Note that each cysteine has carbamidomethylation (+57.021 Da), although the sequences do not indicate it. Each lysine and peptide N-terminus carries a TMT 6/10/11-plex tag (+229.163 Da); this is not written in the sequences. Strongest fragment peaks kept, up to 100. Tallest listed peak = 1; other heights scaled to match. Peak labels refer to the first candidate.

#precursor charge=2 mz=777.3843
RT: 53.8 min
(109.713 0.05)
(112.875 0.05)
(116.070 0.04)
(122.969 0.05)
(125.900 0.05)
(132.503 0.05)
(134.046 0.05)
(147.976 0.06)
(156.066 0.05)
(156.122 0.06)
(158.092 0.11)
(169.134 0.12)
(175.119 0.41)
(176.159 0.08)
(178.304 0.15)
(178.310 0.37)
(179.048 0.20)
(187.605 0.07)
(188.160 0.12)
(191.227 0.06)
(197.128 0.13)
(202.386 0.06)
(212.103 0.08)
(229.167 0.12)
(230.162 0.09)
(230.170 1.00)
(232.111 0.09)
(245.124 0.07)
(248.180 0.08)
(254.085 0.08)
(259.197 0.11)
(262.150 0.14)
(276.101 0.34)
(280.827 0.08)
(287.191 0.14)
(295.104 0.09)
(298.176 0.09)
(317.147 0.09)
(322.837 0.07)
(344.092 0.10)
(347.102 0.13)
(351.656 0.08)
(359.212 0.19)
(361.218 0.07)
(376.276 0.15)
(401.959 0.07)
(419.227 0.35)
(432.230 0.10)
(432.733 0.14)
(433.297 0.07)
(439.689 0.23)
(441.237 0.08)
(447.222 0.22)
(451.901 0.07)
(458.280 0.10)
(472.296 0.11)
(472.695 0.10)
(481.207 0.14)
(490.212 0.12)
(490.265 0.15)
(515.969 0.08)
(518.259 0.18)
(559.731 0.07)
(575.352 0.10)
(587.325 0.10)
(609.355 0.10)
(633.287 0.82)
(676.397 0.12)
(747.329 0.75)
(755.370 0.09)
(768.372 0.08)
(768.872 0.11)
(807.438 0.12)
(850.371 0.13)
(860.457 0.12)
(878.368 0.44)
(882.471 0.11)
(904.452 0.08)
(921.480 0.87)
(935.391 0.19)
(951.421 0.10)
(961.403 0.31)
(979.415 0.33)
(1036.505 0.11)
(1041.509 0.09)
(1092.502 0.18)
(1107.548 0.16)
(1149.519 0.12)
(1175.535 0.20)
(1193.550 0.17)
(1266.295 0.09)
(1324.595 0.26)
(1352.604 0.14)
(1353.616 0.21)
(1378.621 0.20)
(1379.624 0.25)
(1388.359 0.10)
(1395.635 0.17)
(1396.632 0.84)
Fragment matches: 175.119: y1, 262.150: y2, 361.218: y3, 575.352: y5, 676.397: y6, 807.438: y7, 921.480: y8, 1036.505: y9, 1107.548: y10, 287.191: b1, 447.222: b2, 518.259: b3, 633.287: b4, 747.329: b5, 878.368: b6, 979.415: b7, 1092.502: b8, 1193.550: b9, 158.092: y1-NH3, 245.124: y2-NH3, 904.452: y8-NH3, 961.403: b7-H2O, 1175.535: b9-H2O, 259.197: a1, 419.227: a2, 490.265: a3, 850.371: a6, 951.421: a7, 768.372: prec-H2O 2+, 768.872: prec-NH3 2+, 347.102: int CAD, 230.170: intact tag
Match: GCADNMTLTVSR, 0.99
Matched intensity: 50% | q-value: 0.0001 | Species: Mus musculus | Measured neutral mass: 1552.754 Da

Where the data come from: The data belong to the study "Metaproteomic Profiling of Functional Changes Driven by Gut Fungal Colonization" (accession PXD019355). The sample originates from Mus musculus. The sample: material: jejunal tissue. Proteins were digested with trypsin. These are HCD spectra acquired on Orbitrap Fusion Lumos.